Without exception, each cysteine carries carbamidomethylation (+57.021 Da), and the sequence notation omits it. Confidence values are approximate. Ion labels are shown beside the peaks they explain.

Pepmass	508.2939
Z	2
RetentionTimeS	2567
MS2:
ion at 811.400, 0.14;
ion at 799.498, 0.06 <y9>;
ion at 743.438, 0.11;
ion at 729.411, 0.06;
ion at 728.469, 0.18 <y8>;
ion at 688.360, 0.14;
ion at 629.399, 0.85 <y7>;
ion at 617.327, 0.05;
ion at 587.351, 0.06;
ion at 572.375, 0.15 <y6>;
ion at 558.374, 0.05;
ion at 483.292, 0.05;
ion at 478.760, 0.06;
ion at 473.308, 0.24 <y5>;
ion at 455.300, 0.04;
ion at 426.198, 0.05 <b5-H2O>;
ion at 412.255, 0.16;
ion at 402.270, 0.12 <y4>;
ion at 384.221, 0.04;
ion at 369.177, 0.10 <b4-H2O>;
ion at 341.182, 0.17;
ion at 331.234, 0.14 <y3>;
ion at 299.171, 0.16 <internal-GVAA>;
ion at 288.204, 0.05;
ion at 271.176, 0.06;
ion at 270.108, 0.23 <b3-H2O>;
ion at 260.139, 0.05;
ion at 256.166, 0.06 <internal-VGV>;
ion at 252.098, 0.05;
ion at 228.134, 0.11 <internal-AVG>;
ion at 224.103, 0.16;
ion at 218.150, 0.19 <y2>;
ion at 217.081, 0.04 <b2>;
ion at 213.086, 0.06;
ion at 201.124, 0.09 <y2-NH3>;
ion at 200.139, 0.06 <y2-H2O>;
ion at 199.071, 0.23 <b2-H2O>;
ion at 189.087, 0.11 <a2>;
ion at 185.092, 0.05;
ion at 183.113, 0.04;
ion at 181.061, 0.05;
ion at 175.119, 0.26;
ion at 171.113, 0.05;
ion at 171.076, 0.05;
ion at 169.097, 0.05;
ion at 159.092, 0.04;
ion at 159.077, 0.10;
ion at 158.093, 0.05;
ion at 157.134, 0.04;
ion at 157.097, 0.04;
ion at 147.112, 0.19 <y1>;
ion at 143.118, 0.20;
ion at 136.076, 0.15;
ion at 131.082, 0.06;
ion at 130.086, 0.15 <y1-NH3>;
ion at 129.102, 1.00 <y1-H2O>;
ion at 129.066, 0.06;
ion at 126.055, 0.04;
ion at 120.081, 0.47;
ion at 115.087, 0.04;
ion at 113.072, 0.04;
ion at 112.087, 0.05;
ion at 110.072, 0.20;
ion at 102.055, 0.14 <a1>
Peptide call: ESAVGVAALAK [99%]
Molecular formula: C44H78N12O15; Calculated monoisotopic mass: 1014.5710 Da; Precursor error: +2.2 ppm; Backbone bonds with an ion: 9 of 10; From protein: Baculoviral IAP repeat-containing protein 1 (NAIP, Q13075); Position in protein: 291-301; Protein's organism: Homo sapiens; Neutral mass: 1014.573 Da

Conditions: Sample organism: Homo sapiens. Recorded for this sample: material: peripheral blood mononuclear cells; treatment: inflammatory stimulation plus dexamethasone; extract: cytoplasmic proteins. Digestion of the proteins employed trypsin. Ions fragmented via HCD.